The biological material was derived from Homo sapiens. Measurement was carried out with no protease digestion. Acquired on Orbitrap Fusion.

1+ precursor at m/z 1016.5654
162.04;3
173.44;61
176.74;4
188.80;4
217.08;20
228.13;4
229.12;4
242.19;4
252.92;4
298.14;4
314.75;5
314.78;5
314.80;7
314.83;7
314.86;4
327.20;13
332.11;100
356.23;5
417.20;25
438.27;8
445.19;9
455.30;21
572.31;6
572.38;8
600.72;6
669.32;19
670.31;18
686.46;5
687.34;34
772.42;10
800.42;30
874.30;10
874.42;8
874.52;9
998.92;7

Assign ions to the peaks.
217.08 b2+, 228.13 int. NL, 229.12 int. DI, 242.19 int. IK, 327.20 int. NLV, 332.11 b3+, 356.23 int. IKN, 417.20 a4+, 445.19 b4+, 455.30 int. KNLV, 572.38 y5+, 669.32 b6-H2O+, 670.31 b6-NH3+, 687.34 b6+, 772.42 a7+, 800.42 b7+

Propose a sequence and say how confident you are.
* SEDIKNLVV (0.99)

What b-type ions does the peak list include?
b2, b3, b4, b6 and b7.

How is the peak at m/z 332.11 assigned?
The identity of the m/z 332.11 peak is b3+: the first 3 residues (SED), charge 1+.

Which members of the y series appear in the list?
y5.